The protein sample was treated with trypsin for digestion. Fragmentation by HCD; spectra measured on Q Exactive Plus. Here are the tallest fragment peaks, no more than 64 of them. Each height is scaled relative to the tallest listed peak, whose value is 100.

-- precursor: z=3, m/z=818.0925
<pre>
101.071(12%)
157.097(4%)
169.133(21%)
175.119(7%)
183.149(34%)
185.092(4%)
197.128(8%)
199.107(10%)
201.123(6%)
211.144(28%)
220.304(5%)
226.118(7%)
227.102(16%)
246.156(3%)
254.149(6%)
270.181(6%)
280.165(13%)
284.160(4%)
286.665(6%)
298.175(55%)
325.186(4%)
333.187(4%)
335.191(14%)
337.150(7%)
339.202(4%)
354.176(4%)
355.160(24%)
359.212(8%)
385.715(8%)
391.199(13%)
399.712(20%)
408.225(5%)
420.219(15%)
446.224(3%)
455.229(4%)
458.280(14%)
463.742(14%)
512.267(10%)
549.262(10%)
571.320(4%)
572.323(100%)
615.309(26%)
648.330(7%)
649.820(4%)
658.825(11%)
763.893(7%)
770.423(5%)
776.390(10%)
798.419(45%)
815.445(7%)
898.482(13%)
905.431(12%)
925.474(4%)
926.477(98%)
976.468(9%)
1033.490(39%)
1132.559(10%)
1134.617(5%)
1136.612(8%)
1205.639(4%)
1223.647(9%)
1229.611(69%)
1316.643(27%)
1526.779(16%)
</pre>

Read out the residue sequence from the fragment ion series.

The precursor has m/z 818.0925 and charge 3+, which gives a neutral mass of 2451.256 Da.

The y ladder begins at 19.018 (water plus a proton) and is read from the C-terminus:
y1 175.119: +156.101 = R
y2 246.156: +71.037 = A
y3 333.187: +87.031 = S
y4 420.219: +87.032 = S
y5 549.262: +129.043 = E
y6 648.330: +99.068 = V
y7 776.390: +128.060 = Q
y8 905.431: +129.041 = E
y9 976.468: +71.037 = A
y10 1033.490: +57.022 = G
y11 1132.559: +99.069 = V
y12 1229.611: +97.052 = P
y13 1316.643: +87.032 = S
y15 1526.779: +210.136 = possibly L/I + P
Delta (MH+ - last y): 925.48 = an open gap

b ladder, starting at 1.007 for a proton, read from the N-terminus:
b1 359.212: +358.205 = E with the terminal +229.16
b2 458.280: +99.068 = V
b3 572.323: +114.043 = N
b5 798.419: +226.096 = possibly E + P
b6 926.477: +128.058 = Q
b8 1136.612: +210.135 = possibly L/I + P
b9 1223.647: +87.035 = S

Sequence with mass gaps: [TMT6plex]-EVN(226.096 Da)Q(210.135 Da)SPVGAEQVESSAR.

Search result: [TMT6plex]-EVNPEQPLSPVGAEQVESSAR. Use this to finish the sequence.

PE accounts for the 226.096 gap (calc. 226.095).
PL accounts for the 210.135 gap (calc. 210.137).
Calculated mass 2451.244 Da; observed 2451.256 Da.

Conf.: 99%
Assigned peaks: 175.12 -> y(1) | 246.16 -> y(2) | 333.19 -> y(3) | 420.22 -> y(4) | 549.26 -> y(5) | 648.33 -> y(6) | 776.39 -> y(7) | 905.43 -> y(8) | 976.47 -> y(9) | 1033.49 -> y(10) | 1132.56 -> y(11) | 1229.61 -> y(12) | 615.31 -> y(12)(2+) | 1316.64 -> y(13) | 658.83 -> y(13)(2+) | 1526.78 -> y(15) | 763.89 -> y(15)(2+) | 359.21 -> b(1) | 458.28 -> b(2) | 572.32 -> b(3) | 798.42 -> b(5) | 926.48 -> b(6) | 1136.61 -> b(8) | 1223.65 -> b(9) | 649.82 -> y(13)-H2O(2+) | 1205.64 -> b(9)-H2O | 770.42 -> a(5) | 898.48 -> a(6) | 157.10 -> int. VG | 169.13 -> int. PV-CO | 183.15 -> int. PL-CO | 185.09 -> int. SP | 197.13 -> int. PV | 199.11 -> int. PE-CO | 201.12 -> int. LS | 211.14 -> int. PL | 226.12 -> int. QP | 227.10 -> int. PE | 254.15 -> int. PVG | 280.17 -> int. PLS-H2O | 284.16 -> int. SPV | 298.18 -> int. PLS | 325.19 -> int. PVGA | 337.15 -> int. PEQ-H2O | 339.20 -> int. QPL | 355.16 -> int. PEQ | 101.07 -> imm(Q)